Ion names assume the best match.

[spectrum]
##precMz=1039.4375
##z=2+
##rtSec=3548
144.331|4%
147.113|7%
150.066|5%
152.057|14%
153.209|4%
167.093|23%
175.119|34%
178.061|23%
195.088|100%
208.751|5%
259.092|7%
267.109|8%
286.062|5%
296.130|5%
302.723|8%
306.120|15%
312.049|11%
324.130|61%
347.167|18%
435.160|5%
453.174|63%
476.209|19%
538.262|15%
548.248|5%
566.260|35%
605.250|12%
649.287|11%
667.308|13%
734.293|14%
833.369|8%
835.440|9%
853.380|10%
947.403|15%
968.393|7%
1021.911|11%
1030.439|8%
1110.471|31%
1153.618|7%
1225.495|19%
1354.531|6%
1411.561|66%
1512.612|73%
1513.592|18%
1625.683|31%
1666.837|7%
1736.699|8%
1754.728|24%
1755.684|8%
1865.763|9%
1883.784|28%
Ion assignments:
| m/z | ion |
|---|---|
| 175.12 | y1 |
| 347.17 | y3 |
| 476.21 | y4 |
| 605.25 | y5 |
| 734.29 | y6 |
| 833.37 | y7 |
| 947.40 | y8 |
| 1110.47 | y9 |
| 1225.50 | y10 |
| 1354.53 | y11 |
| 1411.56 | y12 |
| 1512.61 | y13 |
| 1625.68 | y14 |
| 1754.73 | y15 |
| 1883.78 | y16 |
| 195.09 | b2 |
| 324.13 | b3 |
| 453.17 | b4 |
| 566.26 | b5 |
| 667.31 | b6 |
| 853.38 | b8 |
| 968.39 | b9 |
| 1736.70 | y15-H2O |
| 1865.76 | y16-H2O |
| 306.12 | b3-H2O |
| 435.16 | b4-H2O |
| 548.25 | b5-H2O |
| 649.29 | b6-H2O |
| 167.09 | a2 |
| 296.13 | a3 |
| 538.26 | a5 |
| 1030.44 | parent-H2O++ |
| 259.09 | internal-EE |
| 267.11 | internal-HE |
Peptide candidates:
  GHEELTGEDYNVEEEGDR 0.99
Chemical formula: C84H124N24O38 | Calculated monoisotopic mass: 2076.8508 Da | Mass error: +4.6 ppm | Intensity explained: 85% | Bond coverage: 15 of 17 | Protein's organism: Caenorhabditis elegans | Measured neutral mass: 2076.860 Da | Residues the ladder does not order: G1-H2, G16-D17

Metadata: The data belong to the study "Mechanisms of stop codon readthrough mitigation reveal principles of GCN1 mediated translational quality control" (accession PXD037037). The study's record names Caenorhabditis elegans and Homo sapiens. Digestion was done with trypsin. Data were collected with HCD fragmentation on Q Exactive HF.